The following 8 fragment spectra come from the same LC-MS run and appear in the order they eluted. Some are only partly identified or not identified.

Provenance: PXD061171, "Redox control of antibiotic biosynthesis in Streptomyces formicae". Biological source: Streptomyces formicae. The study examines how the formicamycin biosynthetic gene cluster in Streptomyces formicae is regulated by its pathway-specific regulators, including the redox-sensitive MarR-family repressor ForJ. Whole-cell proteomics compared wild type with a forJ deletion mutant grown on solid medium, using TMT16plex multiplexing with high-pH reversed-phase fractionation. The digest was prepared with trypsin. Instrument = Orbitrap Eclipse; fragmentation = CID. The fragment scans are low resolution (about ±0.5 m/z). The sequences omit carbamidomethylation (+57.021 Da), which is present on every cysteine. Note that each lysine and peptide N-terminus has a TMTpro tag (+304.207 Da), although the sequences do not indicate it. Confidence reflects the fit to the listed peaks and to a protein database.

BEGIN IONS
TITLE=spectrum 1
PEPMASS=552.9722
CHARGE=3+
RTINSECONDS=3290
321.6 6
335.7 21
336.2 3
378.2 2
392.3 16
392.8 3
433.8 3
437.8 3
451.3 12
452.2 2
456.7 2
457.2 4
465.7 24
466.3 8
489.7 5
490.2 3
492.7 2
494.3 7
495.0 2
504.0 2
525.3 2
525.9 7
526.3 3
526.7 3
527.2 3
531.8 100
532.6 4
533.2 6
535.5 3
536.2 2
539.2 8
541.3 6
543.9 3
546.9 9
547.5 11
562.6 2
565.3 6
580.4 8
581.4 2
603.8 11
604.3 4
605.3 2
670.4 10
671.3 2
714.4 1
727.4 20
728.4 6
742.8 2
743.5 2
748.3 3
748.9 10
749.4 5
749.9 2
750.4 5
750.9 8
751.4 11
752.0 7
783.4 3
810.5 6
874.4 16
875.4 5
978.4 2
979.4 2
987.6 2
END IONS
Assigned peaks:
451.3	y1 +K
580.4	y2 +E
727.4	y3 +F
874.4	y4 +M[+15.9949]
437.8	y4^2+
987.6	y5 +L
494.3	y5^2+
533.2	b3 +GGN
670.4	b4 +H
335.7	b4^2+
783.4	b5 +L
392.3	b5^2+
465.7	b6^2+ +M[+15.9949]
539.2	b7^2+ +F
603.8	b8^2+ +E
546.9	prec-H2O^3+
452.2	y1 iso1
581.4	y2 iso1
671.3	b4 iso1
728.4	y3 iso1
875.4	y4 iso1
Candidate sequences:
1. GGNHLM[+15.9949]FEK (confidence 99%)
Theoretical neutral mass: 1655.8951 Da
Species: Streptomyces formicae

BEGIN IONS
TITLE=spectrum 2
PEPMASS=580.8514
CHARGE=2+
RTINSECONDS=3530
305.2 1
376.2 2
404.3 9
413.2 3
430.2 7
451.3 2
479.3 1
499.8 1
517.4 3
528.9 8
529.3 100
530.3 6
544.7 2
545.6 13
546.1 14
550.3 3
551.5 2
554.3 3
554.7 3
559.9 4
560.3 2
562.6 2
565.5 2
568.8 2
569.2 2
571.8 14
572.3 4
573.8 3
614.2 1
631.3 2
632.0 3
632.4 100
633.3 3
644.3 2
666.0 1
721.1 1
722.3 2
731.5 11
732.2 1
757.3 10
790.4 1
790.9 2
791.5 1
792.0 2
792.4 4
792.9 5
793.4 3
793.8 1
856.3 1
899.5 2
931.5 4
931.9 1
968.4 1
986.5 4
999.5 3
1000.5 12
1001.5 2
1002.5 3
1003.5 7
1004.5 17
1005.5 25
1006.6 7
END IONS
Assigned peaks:
430.2	y4
529.3	y5 +V
757.3	y7 +LD
404.3	b1 +V
517.4	b2 +L
632.4	b3 +D
731.5	b4 +V
986.5	b7 +PAS
413.2	y4-NH3
571.8	prec-H2O^2+
530.3	y5 iso1
633.3	b3 iso1
Candidate sequences:
1. VLDVPASR (confidence 99%)
Theoretical neutral mass: 1159.6886 Da
Species: Streptomyces formicae

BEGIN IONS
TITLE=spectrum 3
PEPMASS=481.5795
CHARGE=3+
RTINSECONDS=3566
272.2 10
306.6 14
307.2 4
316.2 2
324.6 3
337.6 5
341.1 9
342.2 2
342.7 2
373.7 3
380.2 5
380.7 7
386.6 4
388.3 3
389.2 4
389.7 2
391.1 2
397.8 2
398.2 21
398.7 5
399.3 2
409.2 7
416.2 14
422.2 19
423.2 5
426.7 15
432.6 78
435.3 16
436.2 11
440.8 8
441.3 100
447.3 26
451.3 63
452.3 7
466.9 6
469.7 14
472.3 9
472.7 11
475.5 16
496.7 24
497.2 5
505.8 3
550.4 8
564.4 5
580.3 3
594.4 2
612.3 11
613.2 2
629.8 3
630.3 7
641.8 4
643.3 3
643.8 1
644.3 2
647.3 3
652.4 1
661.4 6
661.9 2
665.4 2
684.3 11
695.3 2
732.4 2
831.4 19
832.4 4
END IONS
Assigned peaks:
272.2	y2 +PR
612.3	y6
306.6	y6^2+
380.2	y7^2+ +F
684.3	b3 +DTY
831.4	b4 +F
613.2	y6 iso1
832.4	b4 iso1
Candidate sequences:
1. DTYFPGADPR (confidence 80%)

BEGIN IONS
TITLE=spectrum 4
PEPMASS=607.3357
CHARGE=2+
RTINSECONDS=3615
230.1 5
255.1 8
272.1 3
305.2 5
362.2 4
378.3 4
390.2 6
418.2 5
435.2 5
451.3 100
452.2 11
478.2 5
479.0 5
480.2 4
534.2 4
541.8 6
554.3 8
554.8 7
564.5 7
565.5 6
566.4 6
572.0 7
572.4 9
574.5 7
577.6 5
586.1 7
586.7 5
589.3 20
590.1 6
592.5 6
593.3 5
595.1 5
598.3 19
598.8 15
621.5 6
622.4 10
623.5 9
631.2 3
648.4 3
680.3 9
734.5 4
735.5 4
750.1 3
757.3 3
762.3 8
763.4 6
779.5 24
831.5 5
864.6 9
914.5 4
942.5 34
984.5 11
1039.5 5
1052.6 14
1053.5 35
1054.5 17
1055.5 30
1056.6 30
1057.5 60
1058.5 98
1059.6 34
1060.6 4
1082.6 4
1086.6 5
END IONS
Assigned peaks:
272.1	y2 +PR
435.2	y3 +Y
534.2	y4 +V
648.4	y5 +N
362.2	b1 +G
680.3	b4 +GFN
779.5	b5 +V
942.5	b6 +Y
1039.5	b7 +P
255.1	y2-NH3
762.3	b5-NH3
914.5	a6
598.3	prec-H2O^2+
Candidate sequences:
1. GGFNVYPR (confidence 90%)
Theoretical neutral mass: 1212.6576 Da
Species: Streptomyces formicae

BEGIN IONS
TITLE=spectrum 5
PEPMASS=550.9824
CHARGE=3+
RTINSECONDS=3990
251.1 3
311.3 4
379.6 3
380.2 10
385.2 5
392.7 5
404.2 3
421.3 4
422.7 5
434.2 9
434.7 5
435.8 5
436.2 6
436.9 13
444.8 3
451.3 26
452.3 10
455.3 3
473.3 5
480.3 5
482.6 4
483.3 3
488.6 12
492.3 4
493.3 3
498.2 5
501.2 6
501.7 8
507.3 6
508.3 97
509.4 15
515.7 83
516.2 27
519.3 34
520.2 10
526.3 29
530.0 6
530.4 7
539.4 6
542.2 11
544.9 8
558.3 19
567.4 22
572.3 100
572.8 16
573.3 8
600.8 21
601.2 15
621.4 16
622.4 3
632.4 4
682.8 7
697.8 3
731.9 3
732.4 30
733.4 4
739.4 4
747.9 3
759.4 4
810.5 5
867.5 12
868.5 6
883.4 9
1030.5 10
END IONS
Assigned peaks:
451.3	y1 +K
508.3	y2 +G
621.4	y3 +L
311.3	y3^2+
392.7	y4^2+ +Y
421.3	y5^2+ +G
492.3	y7^2+ +AA
739.4	b4
810.5	b5 +A
867.5	b6 +G
1030.5	b7 +Y
515.7	b7^2+
572.3	b8^2+ +L
600.8	b9^2+ +G
434.2	b1 or b6^2+
452.3	y1 iso1
509.4	y2 iso1
622.4	y3 iso1
868.5	b6 iso1
Candidate sequences:
1. EAYAAGYLGK (confidence 99%)
Theoretical neutral mass: 1649.9274 Da
Species: Streptomyces formicae

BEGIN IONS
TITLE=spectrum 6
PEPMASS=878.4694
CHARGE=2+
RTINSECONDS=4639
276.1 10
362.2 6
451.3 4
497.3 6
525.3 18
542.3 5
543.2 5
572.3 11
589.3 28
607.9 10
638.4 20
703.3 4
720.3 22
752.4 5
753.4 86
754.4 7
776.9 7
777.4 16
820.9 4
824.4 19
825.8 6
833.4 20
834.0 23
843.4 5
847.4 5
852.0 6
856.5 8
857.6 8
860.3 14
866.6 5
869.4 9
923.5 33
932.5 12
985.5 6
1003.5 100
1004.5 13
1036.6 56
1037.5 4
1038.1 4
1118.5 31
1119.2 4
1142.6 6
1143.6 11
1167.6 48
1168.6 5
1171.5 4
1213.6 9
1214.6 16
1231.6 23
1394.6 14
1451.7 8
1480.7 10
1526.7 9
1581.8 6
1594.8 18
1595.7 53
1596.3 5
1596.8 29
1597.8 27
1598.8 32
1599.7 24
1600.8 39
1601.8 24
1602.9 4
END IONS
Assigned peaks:
276.1	y2 +TR
589.3	y5 +PSE
720.3	y6 +M
833.4	y7 +I
932.5	y8 +V
1003.5	y9 +A
1118.5	y10 +D
1231.6	y11 +I
1394.6	y12 +Y
362.2	b1 +G
525.3	b2 +Y
638.4	b3 +I
753.4	b4 +D
824.4	b5 +A
923.5	b6 +V
1036.6	b7 +I
1167.6	b8 +M
1480.7	b11 +PSE
1581.8	b12 +T
572.3	y5-NH3
703.3	y6-NH3
985.5	y9-H2O
1213.6	y11-H2O
1214.6	y11-NH3
497.3	a2
869.4	prec-H2O^2+
754.4	b4 iso1
1004.5	y9 iso1
1037.5	b7 iso1
1168.6	b8 iso1
Candidate sequences:
1. GYIDAVIMPSETR (confidence 99%)
Theoretical neutral mass: 1754.9198 Da
Species: Streptomyces formicae

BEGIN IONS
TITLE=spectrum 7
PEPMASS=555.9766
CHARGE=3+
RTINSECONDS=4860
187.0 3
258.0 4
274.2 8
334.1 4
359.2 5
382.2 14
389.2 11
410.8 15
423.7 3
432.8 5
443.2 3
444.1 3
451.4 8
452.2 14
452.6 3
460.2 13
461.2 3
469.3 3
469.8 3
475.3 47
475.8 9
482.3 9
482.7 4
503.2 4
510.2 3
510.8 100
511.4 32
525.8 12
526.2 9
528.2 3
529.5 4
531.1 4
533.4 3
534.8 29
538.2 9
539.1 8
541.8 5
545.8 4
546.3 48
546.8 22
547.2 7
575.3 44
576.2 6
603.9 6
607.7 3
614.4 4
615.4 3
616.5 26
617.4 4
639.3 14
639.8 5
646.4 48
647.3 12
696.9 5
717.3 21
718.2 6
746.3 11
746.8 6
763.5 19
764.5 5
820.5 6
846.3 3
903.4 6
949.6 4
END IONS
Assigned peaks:
274.2	y2 +VR
389.2	y3 +D
460.2	y4 +A
575.3	y5 +D
646.4	y6 +A
717.3	y7 +A
359.2	y7^2+
846.3	y8 +E
423.7	y8^2+
903.4	y9 +G
452.2	y9^2+
525.8	y10^2+ +F
616.5	b3 +VVL
763.5	b4 +F
382.2	b4^2+
820.5	b5 +G
410.8	b5^2+
949.6	b6 +E
510.8	b7^2+ +A
546.3	b8^2+ +A
603.9	b9^2+ +D
639.3	b10^2+ +A
696.9	b11^2+ +D
746.3	b12^2+ +V
475.3	a2 or b6^2+
461.2	y4 iso1
576.2	y5 iso1
617.4	b3 iso1
647.3	y6 iso1
718.2	y7 iso1
764.5	b4 iso1
Candidate sequences:
1. VVLFGEAADADVR (confidence 99%)
Theoretical neutral mass: 1664.9058 Da
Species: Streptomyces formicae

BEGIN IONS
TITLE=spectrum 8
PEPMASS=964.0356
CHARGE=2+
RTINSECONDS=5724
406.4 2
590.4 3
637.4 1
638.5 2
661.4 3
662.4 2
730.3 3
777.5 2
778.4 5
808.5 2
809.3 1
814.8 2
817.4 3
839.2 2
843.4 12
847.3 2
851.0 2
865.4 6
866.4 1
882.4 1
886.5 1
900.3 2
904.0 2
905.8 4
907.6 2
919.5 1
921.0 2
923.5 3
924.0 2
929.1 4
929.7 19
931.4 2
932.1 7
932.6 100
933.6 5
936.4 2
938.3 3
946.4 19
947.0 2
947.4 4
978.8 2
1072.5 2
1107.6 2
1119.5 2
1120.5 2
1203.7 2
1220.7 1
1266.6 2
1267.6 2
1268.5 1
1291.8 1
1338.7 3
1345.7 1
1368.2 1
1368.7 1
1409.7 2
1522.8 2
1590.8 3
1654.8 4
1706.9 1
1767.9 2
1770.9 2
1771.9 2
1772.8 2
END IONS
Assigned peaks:
590.4	b3 +TLA
661.4	b4 +A
808.5	b5 +F
865.4	b6 +G
932.6	y8-NH3
662.4	b4 iso1
809.3	b5 iso1
866.4	b6 iso1
933.6	y8-NH3 iso1
Candidate sequences:
1. TLAAFGLQLATM[+15.9949]DVR (confidence 99%)
Theoretical neutral mass: 1926.0569 Da
Species: Streptomyces formicae